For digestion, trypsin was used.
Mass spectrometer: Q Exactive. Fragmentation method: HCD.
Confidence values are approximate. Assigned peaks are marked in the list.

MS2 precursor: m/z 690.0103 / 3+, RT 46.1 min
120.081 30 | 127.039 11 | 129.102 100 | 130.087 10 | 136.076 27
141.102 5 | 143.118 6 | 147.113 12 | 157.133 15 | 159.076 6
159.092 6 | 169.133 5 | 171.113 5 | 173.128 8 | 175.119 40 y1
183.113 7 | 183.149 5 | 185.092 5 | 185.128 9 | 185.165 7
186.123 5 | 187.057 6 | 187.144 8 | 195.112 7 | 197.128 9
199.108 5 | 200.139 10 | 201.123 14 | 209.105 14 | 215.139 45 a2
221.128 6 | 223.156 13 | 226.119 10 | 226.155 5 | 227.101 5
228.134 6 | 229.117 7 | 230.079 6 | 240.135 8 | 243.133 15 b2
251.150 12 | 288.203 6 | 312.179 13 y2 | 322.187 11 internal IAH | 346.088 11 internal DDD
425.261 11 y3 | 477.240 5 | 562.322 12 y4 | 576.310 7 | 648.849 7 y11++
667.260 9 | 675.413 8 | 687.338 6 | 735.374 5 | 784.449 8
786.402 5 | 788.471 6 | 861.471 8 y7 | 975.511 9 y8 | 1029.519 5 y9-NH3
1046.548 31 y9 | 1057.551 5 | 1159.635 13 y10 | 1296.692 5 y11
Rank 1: LEDDDIAHIANGELHIHR [very strong, 99%]
Intensity explained: 32%
Backbone bonds with an ion: 10 of 17
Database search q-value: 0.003
Precursor neutral mass: 2067.009 Da
Residues the ladder does not order: L1-E2, D3-A7, G12-L14